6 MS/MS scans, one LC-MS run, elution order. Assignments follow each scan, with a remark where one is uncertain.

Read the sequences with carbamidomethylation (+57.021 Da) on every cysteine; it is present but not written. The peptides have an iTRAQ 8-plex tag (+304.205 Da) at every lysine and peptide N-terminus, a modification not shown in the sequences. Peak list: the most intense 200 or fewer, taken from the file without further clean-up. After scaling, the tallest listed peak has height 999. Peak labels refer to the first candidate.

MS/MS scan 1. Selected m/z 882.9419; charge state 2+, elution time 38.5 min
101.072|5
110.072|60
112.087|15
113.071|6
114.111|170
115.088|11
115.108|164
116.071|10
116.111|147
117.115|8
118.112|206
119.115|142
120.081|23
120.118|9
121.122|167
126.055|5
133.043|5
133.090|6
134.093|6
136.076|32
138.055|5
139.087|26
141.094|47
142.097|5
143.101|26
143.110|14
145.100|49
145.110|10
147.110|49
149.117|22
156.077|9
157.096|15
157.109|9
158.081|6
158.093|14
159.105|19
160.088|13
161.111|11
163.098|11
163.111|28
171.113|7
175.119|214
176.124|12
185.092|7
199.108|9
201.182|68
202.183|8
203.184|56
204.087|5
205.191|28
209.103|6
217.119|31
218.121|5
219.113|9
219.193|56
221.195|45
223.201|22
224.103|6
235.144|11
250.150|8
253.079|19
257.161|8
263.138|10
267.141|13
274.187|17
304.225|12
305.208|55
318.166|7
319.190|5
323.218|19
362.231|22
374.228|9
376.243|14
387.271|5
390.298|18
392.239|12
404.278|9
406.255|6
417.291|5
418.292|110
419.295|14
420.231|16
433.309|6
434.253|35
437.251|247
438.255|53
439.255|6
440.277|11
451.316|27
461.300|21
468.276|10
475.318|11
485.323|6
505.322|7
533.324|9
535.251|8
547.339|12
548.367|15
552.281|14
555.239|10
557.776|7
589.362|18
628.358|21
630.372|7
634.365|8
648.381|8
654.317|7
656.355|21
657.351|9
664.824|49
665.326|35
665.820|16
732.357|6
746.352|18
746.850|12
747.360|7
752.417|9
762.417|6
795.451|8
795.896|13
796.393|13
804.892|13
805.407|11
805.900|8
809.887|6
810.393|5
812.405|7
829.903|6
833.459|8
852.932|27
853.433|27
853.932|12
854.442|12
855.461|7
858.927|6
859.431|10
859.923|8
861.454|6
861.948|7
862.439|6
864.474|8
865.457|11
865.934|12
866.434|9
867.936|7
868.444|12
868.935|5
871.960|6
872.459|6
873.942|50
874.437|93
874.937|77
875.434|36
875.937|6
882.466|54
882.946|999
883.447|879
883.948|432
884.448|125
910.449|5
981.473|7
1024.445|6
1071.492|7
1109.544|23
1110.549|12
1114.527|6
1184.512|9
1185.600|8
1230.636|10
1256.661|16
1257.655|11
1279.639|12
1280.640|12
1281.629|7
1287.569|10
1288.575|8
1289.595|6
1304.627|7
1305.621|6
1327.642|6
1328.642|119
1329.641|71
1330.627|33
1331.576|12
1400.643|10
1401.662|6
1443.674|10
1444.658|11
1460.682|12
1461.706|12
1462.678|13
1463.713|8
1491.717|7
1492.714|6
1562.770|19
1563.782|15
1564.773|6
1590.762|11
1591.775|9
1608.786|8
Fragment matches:
175.119	y1
274.187	y2
437.251	y3
552.281	y4
910.449	y7
981.473	y8
1109.544	y10
418.292	b1
505.322	b2
656.355	b3
855.461	b6
1328.642	b10
1491.717	b11
1590.762	b12
157.109	y1-H2O
158.093	y1-NH3
257.161	y2-NH3
535.251	y4-NH3
390.298	a1
628.358	a3
1463.713	a11
873.942	precursor-H2O++
874.437	precursor-NH3++
882.946	precursor++
101.072	imm. Q
112.087	imm. R-NH3
136.076	imm. Y
114.111	reporter
115.108	reporter
116.111	reporter
117.115	reporter
118.112	reporter
119.115	reporter
120.118	reporter
121.122	reporter
176.124	y1 13C
419.295	b1 13C
438.255	y3 13C
439.255	y3 13C2
874.937	precursor-NH3++ 13C
875.434	precursor-NH3++ 13C2
875.937	precursor-NH3++ 13C3
883.447	precursor++ 13C
883.948	precursor++ 13C2
884.448	precursor++ 13C3
1110.549	y10 13C
1329.641	b10 13C
1492.714	b11 13C
1591.775	b12 13C
Ranked matches:
#1 ISEGAAMQVDYVR with a sodium ion in place of a proton (+21.982 Da); the site is not settled	highly likely, 90%

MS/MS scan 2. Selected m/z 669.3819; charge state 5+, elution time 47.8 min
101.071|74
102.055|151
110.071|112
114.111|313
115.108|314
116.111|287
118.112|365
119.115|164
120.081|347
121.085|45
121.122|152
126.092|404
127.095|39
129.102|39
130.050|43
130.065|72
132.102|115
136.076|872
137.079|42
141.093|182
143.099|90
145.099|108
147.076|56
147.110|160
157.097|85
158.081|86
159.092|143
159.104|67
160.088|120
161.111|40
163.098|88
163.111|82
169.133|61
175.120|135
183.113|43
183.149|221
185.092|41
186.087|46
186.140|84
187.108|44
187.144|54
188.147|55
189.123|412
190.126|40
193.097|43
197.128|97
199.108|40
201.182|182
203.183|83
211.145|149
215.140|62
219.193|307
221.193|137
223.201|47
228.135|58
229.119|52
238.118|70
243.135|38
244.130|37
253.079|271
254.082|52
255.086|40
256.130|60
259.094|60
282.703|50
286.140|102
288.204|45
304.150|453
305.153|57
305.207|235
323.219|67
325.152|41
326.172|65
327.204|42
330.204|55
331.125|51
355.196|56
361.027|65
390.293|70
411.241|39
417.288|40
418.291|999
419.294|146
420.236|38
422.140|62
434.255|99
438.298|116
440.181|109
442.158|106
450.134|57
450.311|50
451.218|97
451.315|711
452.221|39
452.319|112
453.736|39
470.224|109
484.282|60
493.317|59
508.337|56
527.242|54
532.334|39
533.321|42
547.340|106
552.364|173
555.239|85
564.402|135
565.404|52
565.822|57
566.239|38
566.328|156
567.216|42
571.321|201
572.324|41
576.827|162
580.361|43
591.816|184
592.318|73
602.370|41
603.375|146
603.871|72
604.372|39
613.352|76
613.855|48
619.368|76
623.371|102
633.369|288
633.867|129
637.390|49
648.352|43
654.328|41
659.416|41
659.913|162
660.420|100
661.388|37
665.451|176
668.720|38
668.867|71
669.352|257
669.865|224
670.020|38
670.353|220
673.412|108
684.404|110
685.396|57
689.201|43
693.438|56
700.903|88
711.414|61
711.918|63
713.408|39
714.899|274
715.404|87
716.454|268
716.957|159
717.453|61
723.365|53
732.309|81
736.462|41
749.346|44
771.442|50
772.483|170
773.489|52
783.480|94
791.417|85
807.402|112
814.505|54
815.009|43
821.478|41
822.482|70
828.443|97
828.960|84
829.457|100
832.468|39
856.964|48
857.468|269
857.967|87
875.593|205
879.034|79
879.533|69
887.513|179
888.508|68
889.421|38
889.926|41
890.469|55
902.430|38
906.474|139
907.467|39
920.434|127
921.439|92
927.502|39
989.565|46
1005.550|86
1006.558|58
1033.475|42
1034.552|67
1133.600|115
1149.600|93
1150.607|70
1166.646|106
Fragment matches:
451.315	y1
564.402	y2
282.703	y2++
693.438	y3
822.482	y4
434.255	b1
547.340	b2
603.375	b5++
659.913	b6++
716.454	b7++
814.505	b9++
879.034	b10++
102.055	imm. E
136.076	imm. Y
114.111	reporter
115.108	reporter
116.111	reporter
118.112	reporter
119.115	reporter
121.122	reporter
137.079	imm. Y 13C
452.319	y1 13C
565.404	y2 13C
603.871	b5++ 13C
604.372	b5++ 13C2
660.420	b6++ 13C
716.957	b7++ 13C
717.453	b7++ 13C2
815.009	b9++ 13C
879.533	b10++ 13C
Ranked matches:
#1 EIPKEILPVEYGGTN(deam)GTIEEIK	more likely than not, 80%
#2 EIPKEILPVEYGGTNGTIEEIK with an M+1 precursor	less likely, 10%

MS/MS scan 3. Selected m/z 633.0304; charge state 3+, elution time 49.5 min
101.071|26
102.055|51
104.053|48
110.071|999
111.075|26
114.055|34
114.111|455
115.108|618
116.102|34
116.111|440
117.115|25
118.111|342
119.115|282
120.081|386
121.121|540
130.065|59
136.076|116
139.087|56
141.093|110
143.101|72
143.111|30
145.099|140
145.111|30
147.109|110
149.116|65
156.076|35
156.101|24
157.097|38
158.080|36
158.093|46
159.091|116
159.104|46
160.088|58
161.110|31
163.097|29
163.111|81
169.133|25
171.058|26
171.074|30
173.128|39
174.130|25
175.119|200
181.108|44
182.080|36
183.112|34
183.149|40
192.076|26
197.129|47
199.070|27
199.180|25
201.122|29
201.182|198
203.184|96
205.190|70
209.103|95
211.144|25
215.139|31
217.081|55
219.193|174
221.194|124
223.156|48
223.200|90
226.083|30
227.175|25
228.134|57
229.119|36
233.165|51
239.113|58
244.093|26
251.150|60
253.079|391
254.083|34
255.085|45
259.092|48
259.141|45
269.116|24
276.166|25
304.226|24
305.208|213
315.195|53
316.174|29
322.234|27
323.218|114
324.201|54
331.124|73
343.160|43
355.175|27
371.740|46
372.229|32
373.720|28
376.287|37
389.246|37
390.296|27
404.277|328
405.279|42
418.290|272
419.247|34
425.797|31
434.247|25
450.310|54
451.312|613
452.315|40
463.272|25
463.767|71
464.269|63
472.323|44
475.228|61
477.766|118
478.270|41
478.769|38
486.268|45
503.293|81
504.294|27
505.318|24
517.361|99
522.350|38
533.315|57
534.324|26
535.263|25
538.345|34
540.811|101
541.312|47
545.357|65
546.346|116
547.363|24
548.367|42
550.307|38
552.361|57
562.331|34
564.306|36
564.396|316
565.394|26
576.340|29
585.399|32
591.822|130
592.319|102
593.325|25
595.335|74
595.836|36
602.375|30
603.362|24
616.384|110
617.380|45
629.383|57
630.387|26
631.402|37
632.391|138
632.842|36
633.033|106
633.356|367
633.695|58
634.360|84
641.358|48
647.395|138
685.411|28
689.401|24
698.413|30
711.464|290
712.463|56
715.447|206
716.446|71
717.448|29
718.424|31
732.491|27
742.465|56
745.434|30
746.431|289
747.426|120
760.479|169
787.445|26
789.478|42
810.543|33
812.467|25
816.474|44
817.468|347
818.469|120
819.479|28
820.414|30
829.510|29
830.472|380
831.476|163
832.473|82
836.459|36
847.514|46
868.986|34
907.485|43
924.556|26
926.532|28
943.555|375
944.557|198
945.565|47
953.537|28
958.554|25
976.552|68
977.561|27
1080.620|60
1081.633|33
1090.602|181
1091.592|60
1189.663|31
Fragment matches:
175.119	y1
276.166	y2
389.246	y3
503.293	y4
616.384	y5
715.447	y6
830.472	y7
943.555	y8
1080.620	y9
540.811	y9++
576.340	y10++
404.277	b1
517.361	b2
631.402	b3
746.431	b4
817.468	b5
477.766	b6++
591.822	b8++
641.358	b9++
158.093	y1-NH3
259.141	y2-NH3
372.229	y3-NH3
486.268	y4-NH3
698.413	y6-NH3
812.467	y7-H2O
926.532	y8-NH3
463.272	y8-H2O++
463.767	y8-NH3++
376.287	a1
789.478	a5
633.033	precursor+++
343.160	int LNN(deam)
110.071	imm. H
114.111	reporter
115.108	reporter
116.102	reporter
116.111	reporter
117.115	reporter
118.111	reporter
119.115	reporter
121.121	reporter
111.075	imm. H 13C
405.279	b1 13C
464.269	y8-NH3++ 13C
478.270	b6++ 13C
478.769	b6++ 13C2
504.294	y4 13C
541.312	y9++ 13C
592.319	b8++ 13C
716.446	y6 13C
717.448	y6 13C2
818.469	b5 13C
819.479	b5 13C2
831.476	y7 13C
832.473	y7 13C2
944.557	y8 13C
945.565	y8 13C2
Ranked matches:
#1 VLNN(deam)AHLDVLNLTR	highly likely, 90%
#2 VLN(deam)NAHLDVLNLTR	less likely, 10%

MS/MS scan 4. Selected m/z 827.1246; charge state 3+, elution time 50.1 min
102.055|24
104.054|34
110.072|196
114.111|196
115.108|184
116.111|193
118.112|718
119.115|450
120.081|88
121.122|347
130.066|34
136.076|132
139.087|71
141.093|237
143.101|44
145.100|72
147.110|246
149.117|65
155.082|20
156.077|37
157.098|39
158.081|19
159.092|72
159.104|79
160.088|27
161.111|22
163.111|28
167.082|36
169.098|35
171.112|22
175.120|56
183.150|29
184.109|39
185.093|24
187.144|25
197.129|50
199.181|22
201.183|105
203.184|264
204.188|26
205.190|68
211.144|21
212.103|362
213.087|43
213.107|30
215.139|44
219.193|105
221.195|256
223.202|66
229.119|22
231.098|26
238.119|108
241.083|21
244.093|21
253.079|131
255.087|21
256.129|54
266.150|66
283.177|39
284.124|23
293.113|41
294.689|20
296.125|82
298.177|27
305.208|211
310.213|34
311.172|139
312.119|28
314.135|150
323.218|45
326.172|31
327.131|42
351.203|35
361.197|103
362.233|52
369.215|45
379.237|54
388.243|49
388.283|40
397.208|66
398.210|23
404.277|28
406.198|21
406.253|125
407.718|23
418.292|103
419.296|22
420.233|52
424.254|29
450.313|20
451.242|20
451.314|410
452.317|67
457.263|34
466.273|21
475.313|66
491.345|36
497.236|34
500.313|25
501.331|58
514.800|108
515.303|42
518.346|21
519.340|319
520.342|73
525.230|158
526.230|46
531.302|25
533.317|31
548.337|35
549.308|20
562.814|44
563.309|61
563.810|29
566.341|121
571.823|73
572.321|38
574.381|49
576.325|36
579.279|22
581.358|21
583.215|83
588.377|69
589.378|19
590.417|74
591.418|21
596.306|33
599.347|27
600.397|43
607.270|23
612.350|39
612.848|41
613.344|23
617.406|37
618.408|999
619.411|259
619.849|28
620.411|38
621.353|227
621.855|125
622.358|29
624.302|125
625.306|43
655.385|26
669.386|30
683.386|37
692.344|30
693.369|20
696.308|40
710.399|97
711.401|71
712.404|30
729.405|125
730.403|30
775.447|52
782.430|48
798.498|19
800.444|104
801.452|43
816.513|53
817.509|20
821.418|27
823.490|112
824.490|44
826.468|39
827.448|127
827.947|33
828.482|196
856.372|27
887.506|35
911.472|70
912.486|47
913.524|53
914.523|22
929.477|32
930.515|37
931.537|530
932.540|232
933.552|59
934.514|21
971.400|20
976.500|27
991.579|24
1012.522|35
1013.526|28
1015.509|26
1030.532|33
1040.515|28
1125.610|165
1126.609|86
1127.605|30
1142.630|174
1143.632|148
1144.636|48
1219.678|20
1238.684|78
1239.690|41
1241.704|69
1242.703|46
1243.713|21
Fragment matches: nothing assigned
Ranked matches: no reliable match

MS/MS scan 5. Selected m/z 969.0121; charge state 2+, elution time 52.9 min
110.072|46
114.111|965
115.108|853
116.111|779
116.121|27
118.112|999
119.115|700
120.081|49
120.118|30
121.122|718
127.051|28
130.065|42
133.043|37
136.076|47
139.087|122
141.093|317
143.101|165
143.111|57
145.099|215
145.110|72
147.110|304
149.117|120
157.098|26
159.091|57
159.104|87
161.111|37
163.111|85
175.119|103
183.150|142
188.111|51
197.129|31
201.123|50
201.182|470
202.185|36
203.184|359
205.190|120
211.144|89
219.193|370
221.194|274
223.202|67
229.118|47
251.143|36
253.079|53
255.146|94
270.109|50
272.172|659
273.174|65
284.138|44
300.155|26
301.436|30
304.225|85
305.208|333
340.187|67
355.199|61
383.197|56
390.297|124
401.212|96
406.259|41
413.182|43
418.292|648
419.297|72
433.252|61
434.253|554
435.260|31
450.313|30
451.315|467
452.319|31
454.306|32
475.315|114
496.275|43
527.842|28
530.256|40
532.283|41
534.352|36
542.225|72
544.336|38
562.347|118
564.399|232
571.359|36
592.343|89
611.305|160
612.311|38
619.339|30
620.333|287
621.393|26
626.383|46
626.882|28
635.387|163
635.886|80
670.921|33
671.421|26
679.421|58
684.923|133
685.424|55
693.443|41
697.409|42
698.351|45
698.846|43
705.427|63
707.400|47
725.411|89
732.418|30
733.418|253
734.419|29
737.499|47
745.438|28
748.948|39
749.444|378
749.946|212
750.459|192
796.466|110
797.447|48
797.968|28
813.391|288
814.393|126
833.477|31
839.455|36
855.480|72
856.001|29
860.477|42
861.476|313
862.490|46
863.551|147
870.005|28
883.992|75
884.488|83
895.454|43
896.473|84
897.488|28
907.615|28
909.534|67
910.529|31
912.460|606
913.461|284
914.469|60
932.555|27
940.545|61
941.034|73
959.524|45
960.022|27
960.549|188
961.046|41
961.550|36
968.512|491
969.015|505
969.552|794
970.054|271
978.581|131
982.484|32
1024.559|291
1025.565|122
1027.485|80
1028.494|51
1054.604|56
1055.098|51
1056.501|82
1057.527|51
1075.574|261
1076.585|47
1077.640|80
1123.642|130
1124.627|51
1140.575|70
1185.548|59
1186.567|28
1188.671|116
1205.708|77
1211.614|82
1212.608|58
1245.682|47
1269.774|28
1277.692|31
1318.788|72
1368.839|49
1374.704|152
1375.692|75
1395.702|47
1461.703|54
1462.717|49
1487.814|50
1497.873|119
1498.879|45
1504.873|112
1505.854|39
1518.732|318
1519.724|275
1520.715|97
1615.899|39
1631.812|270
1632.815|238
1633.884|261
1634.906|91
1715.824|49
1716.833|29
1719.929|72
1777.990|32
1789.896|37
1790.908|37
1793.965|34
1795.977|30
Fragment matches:
175.119	y1
272.172	y2
401.212	y3
530.256	y4
813.391	y6
912.460	y7
1027.485	y8
1140.575	y9
1211.614	y10
1461.703	y12
1518.732	y13
418.292	b1
475.315	b2
562.347	b3
725.411	b4
796.466	b5
909.534	b6
1024.559	b7
1123.642	b8
255.146	y2-NH3
383.197	y3-H2O
544.336	b3-H2O
707.400	b4-H2O
390.297	a1
534.352	a3
959.524	precursor-H2O++
968.512	precursor++
300.155	int ALD
413.182	int PWE
542.225	int PWEE
136.076	imm. Y
159.091	imm. W
114.111	reporter
115.108	reporter
116.111	reporter
116.121	reporter
118.112	reporter
119.115	reporter
120.118	reporter
121.122	reporter
273.174	y2 13C
419.297	b1 13C
814.393	y6 13C
910.529	b6 13C
913.461	y7 13C
914.469	y7 13C2
960.022	precursor-H2O++ 13C
969.015	precursor++ 13C
1025.565	b7 13C
1028.494	y8 13C
1212.608	y10 13C
1462.717	y12 13C
1519.724	y13 13C
1520.715	y13 13C2
Ranked matches:
#1 IGSYALDVPWEEPR with an M+1 precursor	almost certain, 99%

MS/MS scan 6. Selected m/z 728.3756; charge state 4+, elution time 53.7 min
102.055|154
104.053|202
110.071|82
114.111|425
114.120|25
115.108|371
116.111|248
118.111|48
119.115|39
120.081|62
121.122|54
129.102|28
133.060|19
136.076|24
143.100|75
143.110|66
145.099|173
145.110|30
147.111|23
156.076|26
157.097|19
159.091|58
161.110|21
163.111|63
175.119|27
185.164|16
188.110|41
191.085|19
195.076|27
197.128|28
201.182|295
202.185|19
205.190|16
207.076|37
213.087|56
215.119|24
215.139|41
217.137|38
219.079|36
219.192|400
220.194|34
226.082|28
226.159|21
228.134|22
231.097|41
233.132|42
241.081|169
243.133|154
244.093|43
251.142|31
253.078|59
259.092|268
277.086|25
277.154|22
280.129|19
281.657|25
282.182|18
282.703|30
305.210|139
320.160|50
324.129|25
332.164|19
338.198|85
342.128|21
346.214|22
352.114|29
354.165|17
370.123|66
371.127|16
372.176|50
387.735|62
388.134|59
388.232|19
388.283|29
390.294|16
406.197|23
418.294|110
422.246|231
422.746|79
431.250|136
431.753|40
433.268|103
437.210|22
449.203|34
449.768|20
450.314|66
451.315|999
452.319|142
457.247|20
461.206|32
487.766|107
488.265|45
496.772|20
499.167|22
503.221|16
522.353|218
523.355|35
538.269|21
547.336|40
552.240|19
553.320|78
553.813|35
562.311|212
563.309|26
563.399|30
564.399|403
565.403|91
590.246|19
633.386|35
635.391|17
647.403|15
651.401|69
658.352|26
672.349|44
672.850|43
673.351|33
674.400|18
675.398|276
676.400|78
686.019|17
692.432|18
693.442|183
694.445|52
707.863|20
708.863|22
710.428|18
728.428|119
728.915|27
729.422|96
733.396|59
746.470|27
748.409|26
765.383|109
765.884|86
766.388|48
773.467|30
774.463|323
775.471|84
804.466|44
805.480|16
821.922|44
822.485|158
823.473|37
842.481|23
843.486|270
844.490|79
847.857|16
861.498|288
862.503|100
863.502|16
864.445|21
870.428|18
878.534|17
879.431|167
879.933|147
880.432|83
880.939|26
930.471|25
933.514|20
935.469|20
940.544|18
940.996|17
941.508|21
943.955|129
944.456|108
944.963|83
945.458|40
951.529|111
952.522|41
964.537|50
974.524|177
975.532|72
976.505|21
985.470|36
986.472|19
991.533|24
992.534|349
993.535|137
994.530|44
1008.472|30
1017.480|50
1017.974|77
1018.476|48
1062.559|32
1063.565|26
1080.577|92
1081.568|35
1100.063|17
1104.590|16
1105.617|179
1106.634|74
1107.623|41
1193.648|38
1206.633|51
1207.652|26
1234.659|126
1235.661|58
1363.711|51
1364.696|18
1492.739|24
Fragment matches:
451.315	y1
226.159	y1++
522.353	y2
651.401	y3
878.534	y5
418.294	b1
547.336	b2
733.396	b4
864.445	b5
1206.633	b8
672.349	b9++
707.863	b10++
765.383	b11++
821.922	b12++
633.386	y3-H2O
748.409	y4-NH3
861.498	y5-NH3
431.250	y5-NH3++
992.534	y6-NH3
496.772	y6-NH3++
1363.711	y9-NH3
390.294	a1
324.129	int HAD
354.165	int LEE-H2O
372.176	int LEE
437.210	int LHAD
102.055	imm. E
104.053	imm. M
110.071	imm. H
305.210	tag ion
114.111	reporter
114.120	reporter
115.108	reporter
116.111	reporter
118.111	reporter
119.115	reporter
121.122	reporter
431.753	y5-NH3++ 13C
452.319	y1 13C
523.355	y2 13C
672.850	b9++ 13C
673.351	b9++ 13C2
765.884	b11++ 13C
766.388	b11++ 13C2
862.503	y5-NH3 13C
863.502	y5-NH3 13C2
993.535	y6-NH3 13C
994.530	y6-NH3 13C2
Ranked matches:
#1 LEGEMQTLHADLEEMLNEAK with an M+1 precursor	highly likely, 95%

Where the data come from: organism=Penaeus vannamei. Experimental condition: material: hepatopancreas; treatment: white spot syndrome virus infection; time: 12 h post infection. The protein sample was treated with trypsin for digestion. MS used: Q Exactive HF.